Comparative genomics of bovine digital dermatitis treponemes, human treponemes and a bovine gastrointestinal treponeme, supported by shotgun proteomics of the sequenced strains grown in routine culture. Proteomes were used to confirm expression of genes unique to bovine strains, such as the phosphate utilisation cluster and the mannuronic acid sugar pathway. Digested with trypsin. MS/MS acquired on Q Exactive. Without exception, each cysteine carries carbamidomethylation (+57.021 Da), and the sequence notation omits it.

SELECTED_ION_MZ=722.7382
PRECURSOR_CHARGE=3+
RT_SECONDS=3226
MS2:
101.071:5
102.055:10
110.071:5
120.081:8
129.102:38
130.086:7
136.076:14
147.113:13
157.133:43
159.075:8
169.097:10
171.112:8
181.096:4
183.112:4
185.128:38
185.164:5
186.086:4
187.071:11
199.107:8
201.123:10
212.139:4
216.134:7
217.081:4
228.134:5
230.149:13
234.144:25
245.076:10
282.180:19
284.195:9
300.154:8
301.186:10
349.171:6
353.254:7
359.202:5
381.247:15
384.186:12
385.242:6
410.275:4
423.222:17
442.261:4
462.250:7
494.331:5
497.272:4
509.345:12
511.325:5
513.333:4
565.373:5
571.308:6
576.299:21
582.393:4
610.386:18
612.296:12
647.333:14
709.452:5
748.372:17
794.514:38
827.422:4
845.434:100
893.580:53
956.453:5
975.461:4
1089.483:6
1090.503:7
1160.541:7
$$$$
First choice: ALVTKPALVLADEPTANLDSK
Chance of being right: 99%
Alternatives: none in contention
Modified residues: none
Molecular formula: C96H164N24O32
Theoretical neutral mass: 2165.1943 Da
Precursor error: -0.7 ppm
Intensity explained: 86%
Cleavages seen: 16 of 20
Ion assignments: 102.055 is E immonium | 129.102 is y1-H2O | 130.086 is y1-NH3 | 147.113 is y1 | 157.133 is a2 | 159.075 is AD-CO internal | 169.097 is PA internal | 171.112 is PT-CO internal | 181.096 is PT-H2O internal | 183.112 is VT-H2O internal | 185.128 is b2 | 186.086 is AN internal | 187.071 is AD internal | 199.107 is PT internal | 201.123 is VT internal | 212.139 is TK-H2O internal | 216.134 is y2-H2O | 217.081 is DE-CO internal | 228.134 is NL internal | 230.149 is TK internal | 234.144 is y2 | 245.076 is DE internal | 282.180 is PAL internal | 284.195 is b3 | 300.154 is LAD internal | 349.171 is y3 | 381.247 is PALV internal | 384.186 is PTAN internal | 385.242 is b4 | 410.275 is KPAL internal | 423.222 is y8 2+ | 462.250 is y4 | 494.331 is PALVL internal | 497.272 is PTANL internal | 513.333 is b5 | 576.299 is y5 | 582.393 is a6 | 610.386 is b6 | 612.296 is PTANLD internal | 647.333 is y6 | 748.372 is y7 | 794.514 is b8 | 827.422 is y16 2+ | 845.434 is y8 | 893.580 is b9 | 956.453 is y9-H2O | 1160.541 is y11